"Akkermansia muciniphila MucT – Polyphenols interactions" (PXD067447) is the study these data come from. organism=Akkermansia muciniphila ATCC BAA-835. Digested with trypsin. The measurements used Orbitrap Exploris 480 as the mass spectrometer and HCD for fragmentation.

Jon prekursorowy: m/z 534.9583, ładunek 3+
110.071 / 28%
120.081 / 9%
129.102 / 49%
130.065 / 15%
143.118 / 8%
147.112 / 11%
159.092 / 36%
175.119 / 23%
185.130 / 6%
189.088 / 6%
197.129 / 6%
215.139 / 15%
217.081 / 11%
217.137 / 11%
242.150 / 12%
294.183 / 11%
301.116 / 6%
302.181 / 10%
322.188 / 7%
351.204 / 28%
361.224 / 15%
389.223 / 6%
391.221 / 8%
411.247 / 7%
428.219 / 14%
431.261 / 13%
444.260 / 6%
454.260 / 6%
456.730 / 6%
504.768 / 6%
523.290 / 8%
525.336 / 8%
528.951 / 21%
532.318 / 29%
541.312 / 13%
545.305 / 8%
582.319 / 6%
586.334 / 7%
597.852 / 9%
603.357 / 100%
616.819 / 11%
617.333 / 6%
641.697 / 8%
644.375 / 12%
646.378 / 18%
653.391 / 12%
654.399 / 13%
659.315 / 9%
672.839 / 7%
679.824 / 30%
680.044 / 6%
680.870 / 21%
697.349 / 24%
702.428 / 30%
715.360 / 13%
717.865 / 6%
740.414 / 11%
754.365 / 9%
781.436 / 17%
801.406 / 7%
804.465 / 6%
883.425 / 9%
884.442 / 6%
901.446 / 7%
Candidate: EIKTQDWVATQKR - 99%
Modifications: none
Molecular formula: C70H115N21O22
Precursor mass error: +0.3 ppm
Share of listed intensity explained: 41%
Source protein: Ribosomal L11 methyltransferase (Amuc_1619, B2ULZ5)
Position in protein: 63-75
Organism: Akkermansia muciniphila
Precursor neutral mass: 1601.853 Da
Order not shown by the fragments: E1-I2, T4-D6, T10-K12
Ion assignments: [(159.092, "W immonium"), (175.119, "y1"), (215.139, "a2"), (302.181, "y5++"), (454.260, "b4-H2O"), (528.951, "prec-H2O+++"), (532.318, "y4"), (582.319, "b5-H2O"), (586.334, "y5-NH3"), (603.357, "y5"), (616.819, "y10++"), (680.870, "y11++"), (697.349, "b6-H2O"), (702.428, "y6"), (715.360, "b6"), (883.425, "b7-H2O"), (901.446, "b7")]